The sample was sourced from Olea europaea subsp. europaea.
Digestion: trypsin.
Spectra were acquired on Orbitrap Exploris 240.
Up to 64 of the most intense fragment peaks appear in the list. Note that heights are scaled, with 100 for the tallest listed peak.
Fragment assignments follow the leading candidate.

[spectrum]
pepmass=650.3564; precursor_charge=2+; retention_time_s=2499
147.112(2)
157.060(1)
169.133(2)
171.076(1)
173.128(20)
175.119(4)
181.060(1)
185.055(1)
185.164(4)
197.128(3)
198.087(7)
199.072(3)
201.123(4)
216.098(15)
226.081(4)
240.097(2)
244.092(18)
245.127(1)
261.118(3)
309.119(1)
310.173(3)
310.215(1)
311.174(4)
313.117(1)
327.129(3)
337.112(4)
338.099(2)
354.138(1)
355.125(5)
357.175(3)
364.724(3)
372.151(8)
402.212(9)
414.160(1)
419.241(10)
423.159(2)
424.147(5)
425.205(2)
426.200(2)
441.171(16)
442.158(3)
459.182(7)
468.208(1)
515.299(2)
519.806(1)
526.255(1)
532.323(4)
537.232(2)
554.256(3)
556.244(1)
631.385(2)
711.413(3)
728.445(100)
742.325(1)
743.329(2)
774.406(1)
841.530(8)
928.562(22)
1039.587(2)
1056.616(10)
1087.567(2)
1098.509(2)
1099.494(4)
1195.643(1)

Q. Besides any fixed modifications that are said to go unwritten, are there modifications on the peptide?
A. No modifications to list.

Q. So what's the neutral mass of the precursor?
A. Mass (neutral) 1298.698 Da, computed as (m/z − 1.00728) × 2.

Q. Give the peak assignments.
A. 175.119 (y1) | 419.241 (y3) | 532.323 (y4) | 728.445 (y6) | 364.724 (y6^2) | 841.530 (y7) | 928.562 (y8) | 1056.616 (y9) | 244.092 (b2) | 372.151 (b3) | 459.182 (b4) | 402.212 (y3-NH3) | 515.299 (y4-NH3) | 711.413 (y6-NH3) | 1039.587 (y9-NH3) | 519.806 (y9-H2O^2) | 226.081 (b2-H2O) | 354.138 (b3-H2O) | 355.125 (b3-NH3) | 441.171 (b4-H2O) | 442.158 (b4-NH3) | 554.256 (b5-H2O) | 216.098 (a2) | 169.133 (internal-PV-CO) | 173.128 (internal-SI-CO) | 197.128 (internal-PV) | 201.123 (internal-SI) | 245.127 (internal-PF) | 310.215 (internal-IPV)

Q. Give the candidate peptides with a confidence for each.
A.
  NEQSIPVLPFR [very high]

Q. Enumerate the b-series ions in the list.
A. b2, b3 and b4.

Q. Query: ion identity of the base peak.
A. m/z 728.445 represents y6, namely the last 6 residues (PVLPFR), charge 1+.